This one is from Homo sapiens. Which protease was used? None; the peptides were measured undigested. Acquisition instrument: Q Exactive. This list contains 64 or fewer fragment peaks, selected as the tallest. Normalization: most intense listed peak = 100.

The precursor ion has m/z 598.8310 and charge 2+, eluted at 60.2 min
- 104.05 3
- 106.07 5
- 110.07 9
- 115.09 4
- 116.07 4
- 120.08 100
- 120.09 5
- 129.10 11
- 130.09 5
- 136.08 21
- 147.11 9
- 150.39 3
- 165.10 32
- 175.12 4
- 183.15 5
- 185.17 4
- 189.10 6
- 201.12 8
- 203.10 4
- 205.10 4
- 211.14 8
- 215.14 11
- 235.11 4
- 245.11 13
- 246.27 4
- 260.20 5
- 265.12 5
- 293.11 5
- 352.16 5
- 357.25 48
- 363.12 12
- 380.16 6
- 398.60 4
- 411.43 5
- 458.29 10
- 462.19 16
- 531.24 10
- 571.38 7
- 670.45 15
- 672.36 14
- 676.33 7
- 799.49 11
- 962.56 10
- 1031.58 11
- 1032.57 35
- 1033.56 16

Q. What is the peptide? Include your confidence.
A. FSYEVLTPLK (0.99)

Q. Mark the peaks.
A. y(1) +K 147.11, y(2) +L 260.20, y(3) +P 357.25, y(4) +T 458.29, y(5) +L 571.38, y(6) +V 670.45, y(7) +E 799.49, y(8) +Y 962.56, b(2) +FS 235.11, y(1)-H2O 129.10, y(1)-NH3 130.09, y(9)-H2O 1031.58, y(9)-NH3 1032.57, b(3)-H2O 380.16, int PL-CO 183.15, int PL 211.14, int LT 215.14, int YE-CO 265.12, int YE 293.11, F immonium 120.08, Y immonium 136.08

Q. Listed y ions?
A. y1, y2, y3, y4, y5, y6, y7 and y8.